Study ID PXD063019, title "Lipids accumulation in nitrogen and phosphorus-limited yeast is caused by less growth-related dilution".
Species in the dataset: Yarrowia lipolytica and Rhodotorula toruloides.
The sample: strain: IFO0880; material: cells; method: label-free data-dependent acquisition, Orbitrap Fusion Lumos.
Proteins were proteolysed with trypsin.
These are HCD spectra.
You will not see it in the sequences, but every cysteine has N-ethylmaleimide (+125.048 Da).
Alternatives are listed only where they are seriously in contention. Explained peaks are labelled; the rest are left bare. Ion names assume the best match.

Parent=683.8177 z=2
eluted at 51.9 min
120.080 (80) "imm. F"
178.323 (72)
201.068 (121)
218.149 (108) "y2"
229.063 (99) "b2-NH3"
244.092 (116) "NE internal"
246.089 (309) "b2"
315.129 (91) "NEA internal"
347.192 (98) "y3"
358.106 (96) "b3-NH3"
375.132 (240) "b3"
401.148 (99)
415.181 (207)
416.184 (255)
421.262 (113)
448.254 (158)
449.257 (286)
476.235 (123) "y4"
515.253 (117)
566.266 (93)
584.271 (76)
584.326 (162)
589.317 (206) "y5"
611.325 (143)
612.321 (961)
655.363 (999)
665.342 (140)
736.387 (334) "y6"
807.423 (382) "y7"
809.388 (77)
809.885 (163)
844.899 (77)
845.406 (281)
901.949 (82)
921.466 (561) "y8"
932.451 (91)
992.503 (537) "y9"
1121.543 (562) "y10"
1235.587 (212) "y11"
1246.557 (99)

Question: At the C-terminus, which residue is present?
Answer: Lysine, symbol K.

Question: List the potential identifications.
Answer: MNEANAFLEEAK (almost certain, 99%)

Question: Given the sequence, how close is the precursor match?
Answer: The mass error is -1.9 ppm, as the calculated m/z is 683.8190.

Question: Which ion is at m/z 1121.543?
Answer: What appears at m/z 1121.543 is y10, namely the last 10 residues (EANAFLEEAK), charge 1+.

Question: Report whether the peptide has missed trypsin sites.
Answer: No.

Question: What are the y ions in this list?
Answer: y2, y3, y4, y5, y6, y7, y8, y9, y10 and y11.